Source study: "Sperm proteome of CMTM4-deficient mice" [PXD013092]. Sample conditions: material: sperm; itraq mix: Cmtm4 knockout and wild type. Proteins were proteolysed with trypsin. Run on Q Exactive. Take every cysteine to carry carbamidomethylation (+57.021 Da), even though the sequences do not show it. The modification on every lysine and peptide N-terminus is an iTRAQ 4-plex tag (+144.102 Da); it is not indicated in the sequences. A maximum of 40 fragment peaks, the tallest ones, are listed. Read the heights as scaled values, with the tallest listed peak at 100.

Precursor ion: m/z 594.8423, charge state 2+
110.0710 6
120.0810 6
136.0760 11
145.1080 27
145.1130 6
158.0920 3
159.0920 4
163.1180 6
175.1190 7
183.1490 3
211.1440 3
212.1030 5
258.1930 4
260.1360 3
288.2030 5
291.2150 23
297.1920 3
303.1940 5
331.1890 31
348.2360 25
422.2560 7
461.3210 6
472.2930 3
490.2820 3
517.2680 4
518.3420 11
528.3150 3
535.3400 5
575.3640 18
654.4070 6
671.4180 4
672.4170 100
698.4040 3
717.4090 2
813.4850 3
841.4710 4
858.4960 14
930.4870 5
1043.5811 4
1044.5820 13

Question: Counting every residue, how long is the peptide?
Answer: The peptide has 8 residues.

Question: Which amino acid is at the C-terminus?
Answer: K, that is, lysine.

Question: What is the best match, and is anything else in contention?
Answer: {"WWPGGLGK": "confident, 99%"}

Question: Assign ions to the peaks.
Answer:
672.4170	y6
331.1890	b1
145.1080	intact tag
348.2360	y2
291.2150	y1
575.3640	y5
858.4960	y7
518.3420	y4
461.3210	y3
303.1940	a1
212.1030	internal PGG
517.2680	b2
159.0920	imm. W
841.4710	y7-17

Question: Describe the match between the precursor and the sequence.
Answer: Computed m/z 594.8420, giving +0.5 ppm error.

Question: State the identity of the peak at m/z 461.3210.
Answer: m/z 461.3210 corresponds to y3, i.e. the last 3 residues (LGK), charge 1+.

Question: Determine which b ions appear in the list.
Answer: b1 and b2.